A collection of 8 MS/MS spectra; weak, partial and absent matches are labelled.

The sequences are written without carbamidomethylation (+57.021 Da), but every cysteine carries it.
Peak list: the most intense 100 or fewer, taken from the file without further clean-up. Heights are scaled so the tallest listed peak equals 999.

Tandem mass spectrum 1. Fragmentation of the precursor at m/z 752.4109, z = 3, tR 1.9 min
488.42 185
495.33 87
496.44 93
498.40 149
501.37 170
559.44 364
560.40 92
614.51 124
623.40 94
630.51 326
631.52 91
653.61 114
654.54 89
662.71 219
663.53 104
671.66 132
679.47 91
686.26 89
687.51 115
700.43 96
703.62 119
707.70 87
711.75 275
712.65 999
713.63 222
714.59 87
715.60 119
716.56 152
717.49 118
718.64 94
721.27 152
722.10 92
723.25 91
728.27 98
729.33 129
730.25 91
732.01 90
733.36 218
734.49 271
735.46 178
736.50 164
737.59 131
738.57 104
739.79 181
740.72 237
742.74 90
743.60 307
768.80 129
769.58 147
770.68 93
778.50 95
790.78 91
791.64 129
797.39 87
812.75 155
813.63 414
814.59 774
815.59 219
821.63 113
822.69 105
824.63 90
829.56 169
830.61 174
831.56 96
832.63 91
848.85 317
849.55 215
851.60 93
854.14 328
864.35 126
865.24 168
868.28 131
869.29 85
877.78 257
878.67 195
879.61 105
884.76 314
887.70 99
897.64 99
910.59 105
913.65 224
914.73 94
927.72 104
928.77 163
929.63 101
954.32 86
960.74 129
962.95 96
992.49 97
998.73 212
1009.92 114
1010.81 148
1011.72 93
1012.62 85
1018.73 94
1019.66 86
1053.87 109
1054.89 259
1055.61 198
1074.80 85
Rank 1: ACVGIITN(deam)PVNTTVAIAAEVLK
Match confidence: uncertain, 55%
Next best: ACVGIITNPVN(deam)TTVAIAAEVLK (uncertain, 40%)
Measured neutral mass: 2254.211 Da
Peak labels, assuming the first: b14-H2O++ = 712.65; y8+ = 814.59; b16++ = 813.63; y5+ = 559.44; y6+ = 630.51; b17++ = 848.85; b18++ = 884.76; y7+ = 743.60; y9+ = 913.65; y8+ isotope = 815.59; b20++ = 998.73; y4+ = 488.42; b5+ = 501.37; b6+ = 614.51; y16++ = 821.63; y9+ isotope = 914.73; y5+ isotope = 560.40; y6+ isotope = 631.52

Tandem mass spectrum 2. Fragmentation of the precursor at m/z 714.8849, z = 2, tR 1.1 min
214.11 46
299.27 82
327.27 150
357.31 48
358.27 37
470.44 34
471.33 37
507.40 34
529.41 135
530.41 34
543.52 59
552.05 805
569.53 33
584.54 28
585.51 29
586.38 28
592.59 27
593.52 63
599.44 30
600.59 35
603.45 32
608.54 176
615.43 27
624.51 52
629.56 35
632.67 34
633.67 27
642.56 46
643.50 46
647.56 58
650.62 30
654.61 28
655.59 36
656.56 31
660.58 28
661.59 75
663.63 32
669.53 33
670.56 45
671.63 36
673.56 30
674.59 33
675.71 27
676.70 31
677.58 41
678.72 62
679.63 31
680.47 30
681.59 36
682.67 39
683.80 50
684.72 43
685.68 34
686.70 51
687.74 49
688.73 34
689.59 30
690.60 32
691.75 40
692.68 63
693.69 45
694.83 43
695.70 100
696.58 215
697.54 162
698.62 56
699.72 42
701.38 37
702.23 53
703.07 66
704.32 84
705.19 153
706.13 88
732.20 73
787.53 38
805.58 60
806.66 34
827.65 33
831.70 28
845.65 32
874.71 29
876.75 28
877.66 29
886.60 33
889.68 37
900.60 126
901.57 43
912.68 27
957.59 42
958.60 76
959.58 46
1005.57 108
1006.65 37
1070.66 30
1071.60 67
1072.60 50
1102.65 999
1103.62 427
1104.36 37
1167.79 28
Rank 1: GGVIPGE(me)YIPAVDK
Match confidence: probable, 85%
Modified residues: methylation on E7
Theoretical neutral mass: 1427.7660 Da
Intensity explained: 46%
Measured neutral mass: 1427.755 Da
Order taken from the database: G1-V3, G6-E7, P10-V12, D13-K14
Peak labels: y10+ = 1102.65; y10++ = 552.05; y10+ isotope = 1103.62; y11++ = 608.54; b4+ = 327.27; y5+ = 529.41; b9+ = 900.60; y9+ = 1005.57; a4+ = 299.27; y7+ = 805.58; b3+ = 214.11; y6+ = 642.56; b9+ isotope = 901.57; y9+ isotope = 1006.65; y7+ isotope = 806.66; y5+ isotope = 530.41; b12+ = 1167.79

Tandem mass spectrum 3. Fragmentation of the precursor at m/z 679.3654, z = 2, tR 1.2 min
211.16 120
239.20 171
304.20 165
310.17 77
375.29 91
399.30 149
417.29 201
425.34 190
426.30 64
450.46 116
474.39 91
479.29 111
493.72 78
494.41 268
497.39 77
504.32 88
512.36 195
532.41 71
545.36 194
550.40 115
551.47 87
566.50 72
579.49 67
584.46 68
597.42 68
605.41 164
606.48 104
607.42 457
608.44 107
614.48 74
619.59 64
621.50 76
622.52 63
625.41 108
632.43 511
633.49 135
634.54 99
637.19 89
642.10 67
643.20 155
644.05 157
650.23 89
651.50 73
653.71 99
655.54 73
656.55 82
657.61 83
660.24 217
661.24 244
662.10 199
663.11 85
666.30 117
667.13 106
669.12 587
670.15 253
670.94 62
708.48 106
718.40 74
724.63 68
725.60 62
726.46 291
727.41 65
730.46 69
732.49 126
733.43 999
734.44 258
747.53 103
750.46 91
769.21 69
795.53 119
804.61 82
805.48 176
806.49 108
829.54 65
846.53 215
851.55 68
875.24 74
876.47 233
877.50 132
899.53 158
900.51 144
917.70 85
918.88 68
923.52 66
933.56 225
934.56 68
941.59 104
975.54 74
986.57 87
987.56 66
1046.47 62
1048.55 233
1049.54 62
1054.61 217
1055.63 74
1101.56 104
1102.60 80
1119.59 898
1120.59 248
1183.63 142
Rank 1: (+26)-LVADSITSQLER
Match confidence: probable, 85%
Modified residues: an acetaldehyde adduct on the N-terminus
Theoretical neutral mass: 1356.7249 Da
Intensity explained: 53%
Measured neutral mass: 1356.716 Da
Order taken from the database: L1-V2
Peak labels: y6+ = 733.43; y10+ = 1119.59; y5+ = 632.43; b6-H2O+ = 607.42; b7+ = 726.46; b5-H2O+ = 494.41; y6+ isotope = 734.44; y10+ isotope = 1120.59; y9+ = 1048.55; y8+ = 933.56; b10+ = 1054.61; y7+ = 846.53; y3+ = 417.29; b5+ = 512.36; y4+ = 545.36; b4+ = 425.34; b2+ = 239.20; y2+ = 304.20; y3-H2O+ = 399.30; b11+ = 1183.63; y5+ isotope = 633.49; a2+ = 211.16; b8-H2O+ = 795.53; b6+ = 625.41; b6-H2O+ isotope = 608.44; b7-H2O+ = 708.48; y10-H2O+ = 1101.56; b9+ = 941.59; b3+ = 310.17; b10+ isotope = 1055.63; y8+ isotope = 934.56; a6+ = 597.42; b9-H2O+ = 923.52; b7+ isotope = 727.41; y7-NH3+ = 829.54; b4+ isotope = 426.30; y9+ isotope = 1049.54

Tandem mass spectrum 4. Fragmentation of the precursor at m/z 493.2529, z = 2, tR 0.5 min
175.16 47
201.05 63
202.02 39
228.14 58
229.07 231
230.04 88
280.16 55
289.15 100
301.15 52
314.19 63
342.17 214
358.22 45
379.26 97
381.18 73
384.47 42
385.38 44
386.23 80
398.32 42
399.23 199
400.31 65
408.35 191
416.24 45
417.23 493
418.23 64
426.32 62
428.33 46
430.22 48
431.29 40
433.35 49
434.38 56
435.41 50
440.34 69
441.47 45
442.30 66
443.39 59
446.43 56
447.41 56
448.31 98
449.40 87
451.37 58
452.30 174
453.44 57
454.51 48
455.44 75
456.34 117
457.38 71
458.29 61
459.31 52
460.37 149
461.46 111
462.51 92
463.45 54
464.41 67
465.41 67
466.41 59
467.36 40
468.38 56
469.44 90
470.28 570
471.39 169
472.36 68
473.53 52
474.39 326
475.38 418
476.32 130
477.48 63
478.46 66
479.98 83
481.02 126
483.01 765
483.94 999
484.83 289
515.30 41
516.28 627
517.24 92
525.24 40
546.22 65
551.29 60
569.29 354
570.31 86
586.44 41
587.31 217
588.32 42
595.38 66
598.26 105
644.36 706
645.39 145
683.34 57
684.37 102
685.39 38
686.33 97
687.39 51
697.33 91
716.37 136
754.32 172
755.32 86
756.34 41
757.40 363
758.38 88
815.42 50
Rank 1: (+26)-SDLGAVQNR
Match confidence: probable, 85%
Modified residues: an acetaldehyde adduct on the N-terminus
Theoretical neutral mass: 984.4989 Da
Intensity explained: 49%
Measured neutral mass: 984.491 Da
Order taken from the database: S1-D2
Peak labels: precursor-H2O++ = 483.94; y6+ = 644.36; y4+ = 516.28; b5+ = 470.28; y3+ = 417.23; y7+ = 757.40; b6+ = 569.29; b2+ = 229.07; y5+ = 587.31; b3+ = 342.17; b4+ or y3-H2O+ = 399.23; b5-H2O+ = 452.30; b5+ isotope = 471.39; y6+ isotope = 645.39; y2+ = 289.15; y7++ = 379.26; y4+ isotope = 517.24; b7+ = 697.33; y7+ isotope = 758.38; b4-H2O+ = 381.18; y3+ isotope = 418.23; a3+ = 314.19; a2+ = 201.05; b6-H2O+ = 551.29; b5-H2O+ isotope = 453.44; y1+ = 175.16; y5+ isotope = 588.32

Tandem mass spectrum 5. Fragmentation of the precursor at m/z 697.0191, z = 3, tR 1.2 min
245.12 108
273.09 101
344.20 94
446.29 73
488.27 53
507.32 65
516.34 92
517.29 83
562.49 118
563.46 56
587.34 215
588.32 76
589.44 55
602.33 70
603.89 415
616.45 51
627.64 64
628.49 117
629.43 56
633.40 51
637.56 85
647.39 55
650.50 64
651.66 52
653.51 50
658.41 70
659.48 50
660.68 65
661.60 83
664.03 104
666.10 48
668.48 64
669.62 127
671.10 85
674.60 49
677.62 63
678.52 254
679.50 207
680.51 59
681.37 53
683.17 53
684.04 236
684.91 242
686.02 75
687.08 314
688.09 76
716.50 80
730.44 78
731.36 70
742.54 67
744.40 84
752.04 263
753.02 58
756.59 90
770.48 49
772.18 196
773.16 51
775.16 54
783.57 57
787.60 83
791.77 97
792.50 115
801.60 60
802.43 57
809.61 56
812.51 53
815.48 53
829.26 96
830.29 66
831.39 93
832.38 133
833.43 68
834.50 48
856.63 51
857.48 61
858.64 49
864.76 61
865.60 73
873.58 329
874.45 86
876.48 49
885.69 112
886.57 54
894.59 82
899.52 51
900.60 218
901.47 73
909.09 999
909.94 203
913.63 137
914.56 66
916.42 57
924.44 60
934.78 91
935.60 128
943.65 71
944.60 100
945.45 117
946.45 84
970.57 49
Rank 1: (+26)-VFAYATHPIFSGNAANNLR
Match confidence: probable, 85%
Modified residues: an acetaldehyde adduct on the N-terminus
Theoretical neutral mass: 2088.0541 Da
Intensity explained: 30%
Measured neutral mass: 2088.035 Da
Order taken from the database: V1-F2, T6-H7, I9-F10, G12-N13, N16-R19
Peak labels: y17++ = 909.09; y16++ = 873.58; b14++ = 752.04; y5+ = 587.34; b8+ = 913.63; a2+ = 245.12; b2+ = 273.09; y8+ = 829.26; b3+ = 344.20; y4+ = 516.34; y14++ = 756.59; y12++ = 637.56; b15++ = 787.60; y5+ isotope = 588.32; y6+ = 658.41; y8+ isotope = 830.29; b8+ isotope = 914.56; b4+ = 507.32; y9+ = 916.42

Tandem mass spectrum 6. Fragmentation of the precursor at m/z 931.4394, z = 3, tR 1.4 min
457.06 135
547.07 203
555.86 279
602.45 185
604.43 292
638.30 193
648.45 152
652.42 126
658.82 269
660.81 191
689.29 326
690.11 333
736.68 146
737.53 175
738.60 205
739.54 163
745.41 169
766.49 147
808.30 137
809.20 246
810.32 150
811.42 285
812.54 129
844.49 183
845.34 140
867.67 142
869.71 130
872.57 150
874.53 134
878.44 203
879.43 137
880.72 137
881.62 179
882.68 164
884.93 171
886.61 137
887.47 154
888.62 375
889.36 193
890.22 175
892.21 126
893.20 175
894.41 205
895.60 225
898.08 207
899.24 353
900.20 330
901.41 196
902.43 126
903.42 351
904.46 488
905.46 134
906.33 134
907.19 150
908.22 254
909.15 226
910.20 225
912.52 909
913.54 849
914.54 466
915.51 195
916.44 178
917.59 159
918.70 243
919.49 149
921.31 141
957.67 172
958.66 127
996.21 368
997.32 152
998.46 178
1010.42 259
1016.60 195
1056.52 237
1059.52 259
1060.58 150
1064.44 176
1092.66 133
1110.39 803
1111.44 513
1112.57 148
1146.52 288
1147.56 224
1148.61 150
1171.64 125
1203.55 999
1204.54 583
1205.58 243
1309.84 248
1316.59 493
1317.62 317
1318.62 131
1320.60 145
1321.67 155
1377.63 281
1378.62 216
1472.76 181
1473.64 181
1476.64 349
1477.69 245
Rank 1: (+26)-YRYEQDDNPLGVIGSFTYTEKDR
Match confidence: favoured, 75%
Measured neutral mass: 2791.296 Da
Peak labels: y10+ = 1203.55; y7+ = 912.52; b8+ = 1110.39; y10+ isotope = 1204.54; b8+ isotope = 1111.44; y11+ = 1316.59; y16++ = 899.24; b12+ = 1476.64; b11++ = 689.29; y11+ isotope = 1317.62; b9++ = 604.43; y9+ = 1146.52; y6+ = 811.42; b11+ = 1377.63; y11++ = 658.82; y8+ = 1059.52; b22++ = 1309.84; b12+ isotope = 1477.69; y9+ isotope = 1147.56; b11+ isotope = 1378.62; y7-H2O+ = 894.41; b4+ = 638.30; b10++ = 660.81; y10++ = 602.45; y13+ = 1472.76; y13+ isotope = 1473.64; y5+ = 648.45; y8+ isotope = 1060.58; b10+ = 1320.60; y6+ isotope = 812.54

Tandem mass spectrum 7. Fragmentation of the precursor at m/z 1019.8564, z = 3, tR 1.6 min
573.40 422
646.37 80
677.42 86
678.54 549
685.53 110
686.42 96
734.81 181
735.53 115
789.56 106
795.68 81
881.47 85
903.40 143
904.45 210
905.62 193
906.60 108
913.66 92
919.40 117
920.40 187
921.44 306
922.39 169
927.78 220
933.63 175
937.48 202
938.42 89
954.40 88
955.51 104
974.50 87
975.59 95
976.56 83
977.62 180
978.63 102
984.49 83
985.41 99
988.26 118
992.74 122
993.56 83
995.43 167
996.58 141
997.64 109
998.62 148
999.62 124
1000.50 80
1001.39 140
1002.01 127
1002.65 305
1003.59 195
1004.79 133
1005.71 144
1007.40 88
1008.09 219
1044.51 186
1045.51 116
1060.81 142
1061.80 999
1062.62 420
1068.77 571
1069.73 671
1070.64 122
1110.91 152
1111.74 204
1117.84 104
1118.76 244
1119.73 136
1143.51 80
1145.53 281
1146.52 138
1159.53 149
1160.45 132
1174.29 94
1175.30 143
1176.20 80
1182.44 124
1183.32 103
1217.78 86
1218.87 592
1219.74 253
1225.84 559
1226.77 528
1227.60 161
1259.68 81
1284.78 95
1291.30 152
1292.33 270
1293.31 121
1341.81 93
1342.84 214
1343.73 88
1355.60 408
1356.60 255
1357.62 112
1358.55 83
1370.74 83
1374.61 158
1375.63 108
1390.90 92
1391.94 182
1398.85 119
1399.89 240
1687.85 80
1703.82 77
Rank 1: FINTMSQVPTITQLLPLPASEDDELKR as its M+1 isotope
Match confidence: outside chance, 20%
Next best: FINTMSQVPTITQ(deam)LLPLPASEDDELKR (outside chance, 10%)
Measured neutral mass: 3056.547 Da (M+1 peak)
Peak labels, assuming the first: y19++ = 1068.77; y22++ = 1225.84; b8+ = 921.44; y7+ = 904.45; y9-H2O+ = 1044.51; b8+ isotope = 922.39; y23++ = 1291.30; y10+ = 1159.53; y10+ isotope = 1160.45; y21++ = 1182.44; y25++ = 1398.85; y9-H2O+ isotope = 1045.51; y12++ = 685.53; y24++ = 1341.81; y8-NH3+ = 974.50; b15+ = 1687.85

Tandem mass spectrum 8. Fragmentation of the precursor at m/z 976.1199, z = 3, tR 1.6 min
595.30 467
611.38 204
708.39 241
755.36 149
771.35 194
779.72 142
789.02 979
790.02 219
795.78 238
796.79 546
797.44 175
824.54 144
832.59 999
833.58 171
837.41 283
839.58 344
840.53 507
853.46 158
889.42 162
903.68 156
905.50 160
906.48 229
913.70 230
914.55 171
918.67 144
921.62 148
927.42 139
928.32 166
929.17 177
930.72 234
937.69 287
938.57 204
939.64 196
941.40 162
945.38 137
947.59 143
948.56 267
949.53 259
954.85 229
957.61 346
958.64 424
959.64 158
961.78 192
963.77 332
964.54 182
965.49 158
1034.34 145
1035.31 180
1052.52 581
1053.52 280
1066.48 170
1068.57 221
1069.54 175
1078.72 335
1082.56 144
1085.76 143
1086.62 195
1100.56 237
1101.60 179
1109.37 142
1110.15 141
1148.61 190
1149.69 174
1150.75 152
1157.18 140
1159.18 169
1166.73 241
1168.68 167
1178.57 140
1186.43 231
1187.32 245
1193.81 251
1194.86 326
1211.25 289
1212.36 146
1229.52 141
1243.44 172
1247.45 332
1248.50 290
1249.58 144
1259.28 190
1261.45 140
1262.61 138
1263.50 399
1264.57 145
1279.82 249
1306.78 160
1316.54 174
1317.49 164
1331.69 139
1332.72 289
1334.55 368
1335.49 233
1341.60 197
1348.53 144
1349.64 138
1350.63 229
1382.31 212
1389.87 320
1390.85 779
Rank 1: FDYLSESGSNFSP(ox)SLNLSQELGEYVK
Match confidence: favoured, 70%
Measured neutral mass: 2925.338 Da
Peak labels: b25++ = 1390.85; y9+ = 1052.52; y14++ = 796.79; y15++ = 840.53; y5+ = 595.30; b12+ = 1334.55; b11+ = 1247.45; y22++ or b22++ = 1194.86; b11+ isotope = 1248.50; y7+ = 837.41; y9+ isotope = 1053.52; y6+ = 708.39; b21++ = 1166.73; b12+ isotope = 1335.49; y20++ = 1086.62; y10-NH3+ = 1148.61; y10-NH3+ isotope = 1149.69; b12-H2O+ = 1316.54; y8+ = 965.49; b6+ = 755.36; b15++ = 824.54; b11-H2O+ = 1229.52

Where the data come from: Proteolysis was carried out with trypsin. Instrument used: LTQ Orbitrap Velos. Fragment masses are of low resolution, good to about 0.5 m/z.